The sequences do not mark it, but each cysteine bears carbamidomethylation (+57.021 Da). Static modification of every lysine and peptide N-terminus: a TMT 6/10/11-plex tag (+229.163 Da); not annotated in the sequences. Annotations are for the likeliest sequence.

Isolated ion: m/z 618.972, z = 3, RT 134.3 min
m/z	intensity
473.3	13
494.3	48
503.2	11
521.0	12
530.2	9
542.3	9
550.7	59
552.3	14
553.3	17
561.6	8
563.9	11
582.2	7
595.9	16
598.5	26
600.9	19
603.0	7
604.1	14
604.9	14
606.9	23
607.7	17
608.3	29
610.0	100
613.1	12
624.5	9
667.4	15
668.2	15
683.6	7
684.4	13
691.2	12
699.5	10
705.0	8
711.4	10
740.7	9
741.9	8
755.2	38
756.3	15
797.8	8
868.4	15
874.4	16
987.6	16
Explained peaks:
521.0  y4
608.3  y5
755.2  y6
868.4  y7
874.4  b5
987.6  b6
494.3  b6++
550.7  b7++
624.5  b8++
668.2  b9++
503.2  y4-H2O
613.1  parent-H2O+++
756.3  y6 13C
Likeliest peptide: EQSWNILFSECGR
Assignment confidence: high
Other contenders: -
Formula: C78[13C]4H124N21[15N]O25S; Calculated mass: 1853.8933 Da; Intensity explained: 41%; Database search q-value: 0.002; Protein: TBC1 domain family member 8B (Tbc1d8b, A3KGB4); Position in protein: 457-469; Observed mass: 1853.894 Da; Residues the ladder does not order: E1-N5, E10-R13

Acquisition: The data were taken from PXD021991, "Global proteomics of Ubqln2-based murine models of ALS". The study's record names Homo sapiens and Mus musculus. The peptides come from proteins digested with trypsin. The spectra were recorded with CID fragmentation. MS2 resolution: low (0.5 m/z tolerance).